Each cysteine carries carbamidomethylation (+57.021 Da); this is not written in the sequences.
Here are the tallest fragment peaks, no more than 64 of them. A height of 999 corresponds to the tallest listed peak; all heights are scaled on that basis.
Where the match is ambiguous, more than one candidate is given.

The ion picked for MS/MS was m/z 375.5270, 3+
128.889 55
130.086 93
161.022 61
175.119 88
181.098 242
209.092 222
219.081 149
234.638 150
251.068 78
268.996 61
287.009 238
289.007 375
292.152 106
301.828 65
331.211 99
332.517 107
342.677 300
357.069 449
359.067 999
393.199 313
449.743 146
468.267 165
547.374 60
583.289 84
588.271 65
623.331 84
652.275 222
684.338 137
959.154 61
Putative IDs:
* EPLTTDHGVR | 0.99
Mods: none | Formula: C47H77N15O17 | Calculated monoisotopic mass: 1123.5622 Da | Share of listed intensity explained: 36% | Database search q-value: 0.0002 | Protein's organism: Aspergillus oryzae | Measured neutral mass: 1123.559 Da
What each peak is: y1 at 175.119; b2-H2O at 209.092; y4^2 at 234.638; y5^2 at 292.152; y3 at 331.211; y9^3 at 332.517; y6^2 at 342.677; y7^2 at 393.199; y8^2 at 449.743; y4 at 468.267; y5 at 583.289; y6 at 684.338

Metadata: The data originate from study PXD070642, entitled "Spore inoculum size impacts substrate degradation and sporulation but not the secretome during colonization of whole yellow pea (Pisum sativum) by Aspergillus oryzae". The study covers Lathyrus oleraceus and Aspergillus oryzae RIB40. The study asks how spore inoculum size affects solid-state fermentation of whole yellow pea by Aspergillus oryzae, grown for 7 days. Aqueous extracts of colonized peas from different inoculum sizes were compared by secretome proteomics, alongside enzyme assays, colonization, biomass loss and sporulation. Experimental condition: material: aqueous extract of colonized pea; time: 7 days; medium: whole yellow pea (solid-state fermentation). Protease for the digest: trypsin. The mass spectrometer was Orbitrap Exploris 480.